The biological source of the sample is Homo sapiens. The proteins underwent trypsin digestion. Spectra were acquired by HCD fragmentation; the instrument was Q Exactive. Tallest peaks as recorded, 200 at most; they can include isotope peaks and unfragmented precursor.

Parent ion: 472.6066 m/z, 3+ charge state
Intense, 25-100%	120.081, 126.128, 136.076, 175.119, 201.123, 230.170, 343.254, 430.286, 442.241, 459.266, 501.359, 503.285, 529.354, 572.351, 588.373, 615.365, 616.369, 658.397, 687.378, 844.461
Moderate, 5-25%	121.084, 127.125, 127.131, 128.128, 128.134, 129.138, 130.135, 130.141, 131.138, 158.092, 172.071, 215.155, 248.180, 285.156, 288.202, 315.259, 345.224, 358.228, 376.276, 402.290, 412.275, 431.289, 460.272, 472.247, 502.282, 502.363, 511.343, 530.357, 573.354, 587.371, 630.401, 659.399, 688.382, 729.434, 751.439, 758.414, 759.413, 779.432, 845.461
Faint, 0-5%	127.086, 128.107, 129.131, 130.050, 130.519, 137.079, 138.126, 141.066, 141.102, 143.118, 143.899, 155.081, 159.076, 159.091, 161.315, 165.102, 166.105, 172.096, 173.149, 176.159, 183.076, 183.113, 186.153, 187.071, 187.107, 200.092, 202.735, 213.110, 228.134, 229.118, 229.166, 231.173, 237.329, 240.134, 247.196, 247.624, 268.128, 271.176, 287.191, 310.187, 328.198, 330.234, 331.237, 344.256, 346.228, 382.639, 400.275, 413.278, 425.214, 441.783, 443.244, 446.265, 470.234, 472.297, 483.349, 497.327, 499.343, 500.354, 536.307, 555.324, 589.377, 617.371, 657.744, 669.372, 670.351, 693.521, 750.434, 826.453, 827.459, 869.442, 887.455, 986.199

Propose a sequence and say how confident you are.
[+229.1629]-LSVEADINGLR [confident, 99%]

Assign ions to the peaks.
175.12	y1
288.20	y2
345.22	y3
459.27	y4
572.35	y5
687.38	y6
758.41	y7
887.46	y8
343.25	b1
430.29	b2
529.35	b3
658.40	b4
729.43	b5
844.46	b6
158.09	y1-NH3
271.18	y2-NH3
328.20	y3-NH3
442.24	y4-NH3
555.32	y5-NH3
669.37	y6-H2O
670.35	y6-NH3
869.44	y8-H2O
412.28	b2-H2O
511.34	b3-H2O
826.45	b6-H2O
315.26	a1
402.29	a2
501.36	a3
630.40	a4
159.08	int(AD-CO)
172.07	int(NG)
187.07	int(AD)
187.11	int(SV)
201.12	int(VE-CO)
228.13	int(IN)
229.12	int(VE)
285.16	int(ING)
230.17	tag ion
126.13	tag reporter
127.13	tag reporter
127.13	tag reporter
128.13	tag reporter
128.13	tag reporter
129.13	tag reporter
129.14	tag reporter
130.14	tag reporter
130.14	tag reporter
131.14	tag reporter
231.17	tag ion iso1
344.26	b1 iso1
346.23	y3 iso1
413.28	b2-H2O iso1
431.29	b2 iso1
443.24	y4-NH3 iso1
460.27	y4 iso1
502.36	a3 iso1
530.36	b3 iso1
573.35	y5 iso1
659.40	b4 iso1
688.38	y6 iso1
759.41	y7 iso1
827.46	b6-H2O iso1
845.46	b6 iso1

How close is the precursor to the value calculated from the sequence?
The computed m/z is 472.6067; the error is therefore -0.2 ppm.

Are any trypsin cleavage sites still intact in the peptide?
None.

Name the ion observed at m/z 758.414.
The ion y7 accounts for m/z 758.414: the last 7 residues (ADINGLR), charge 1+.

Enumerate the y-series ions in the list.
y1, y2, y3, y4, y5, y6, y7 and y8.